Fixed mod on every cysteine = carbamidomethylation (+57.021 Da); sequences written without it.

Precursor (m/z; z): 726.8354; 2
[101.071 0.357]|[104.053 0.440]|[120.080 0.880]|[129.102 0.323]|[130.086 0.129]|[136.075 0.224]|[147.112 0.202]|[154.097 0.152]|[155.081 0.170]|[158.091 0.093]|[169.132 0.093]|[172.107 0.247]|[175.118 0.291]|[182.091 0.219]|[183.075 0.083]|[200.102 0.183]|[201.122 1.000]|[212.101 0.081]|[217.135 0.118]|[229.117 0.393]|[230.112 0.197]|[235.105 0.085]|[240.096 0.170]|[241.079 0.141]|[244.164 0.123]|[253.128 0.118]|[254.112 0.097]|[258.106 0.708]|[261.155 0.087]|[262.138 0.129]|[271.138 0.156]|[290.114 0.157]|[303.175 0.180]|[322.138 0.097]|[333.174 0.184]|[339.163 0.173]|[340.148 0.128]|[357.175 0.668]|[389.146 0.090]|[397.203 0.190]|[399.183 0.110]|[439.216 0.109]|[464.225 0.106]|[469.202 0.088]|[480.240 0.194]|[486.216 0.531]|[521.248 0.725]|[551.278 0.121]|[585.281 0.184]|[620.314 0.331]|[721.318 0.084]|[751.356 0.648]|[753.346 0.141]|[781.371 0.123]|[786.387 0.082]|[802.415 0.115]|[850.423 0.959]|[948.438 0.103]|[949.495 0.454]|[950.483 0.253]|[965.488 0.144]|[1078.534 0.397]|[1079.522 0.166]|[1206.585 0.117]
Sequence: QAAFSYAYAFADK
Probability: 90%
PTMs: none
Molecular formula: C69H93N15O20
Theoretical neutral mass: 1451.6721 Da
Share of listed intensity explained: 27%
Bonds covered: 8 of 12
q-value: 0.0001
Protein match: PorV/PorQ family protein (NITMOv2_2288, A0A0K2GCV8)
Taxon: Nitrospira moscoviensis
Neutral mass: 1451.656 Da
Stretches of unproven order: Q1-A2, F4-S5, Y6-Y8
Assigned peaks:
| m/z | ion |
|---|---|
| 101.071 | a1 |
| 120.080 | immonium F |
| 129.102 | y1-H2O |
| 130.086 | y1-NH3 |
| 136.075 | immonium Y |
| 147.112 | y1 |
| 172.107 | a2 |
| 182.091 | b2-H2O |
| 183.075 | b2-NH3 |
| 200.102 | b2 |
| 253.128 | b3-H2O |
| 254.112 | b3-NH3 |
| 262.138 | y2 |
| 271.138 | b3 |
| 322.138 | internal-SYA |
| 333.174 | y3 |
| 469.202 | internal-AFSY |
| 480.240 | y4 |
| 551.278 | y5 |
| 721.318 | b7-H2O |
| 948.438 | y8 |

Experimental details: Species of origin: Nitrospira moscoviensis. Sample conditions: run type: fraction series; strain: M-1; genome: NZ_CP011801.1; material: cells; medium: NOB mineral salts medium with nitrite; setting: membrane bioreactor, steady state; extract: soluble protein fraction, high pH reversed-phase fractionated; fraction: high pH fraction 4. enzyme=trypsin. Instrument: Q Exactive.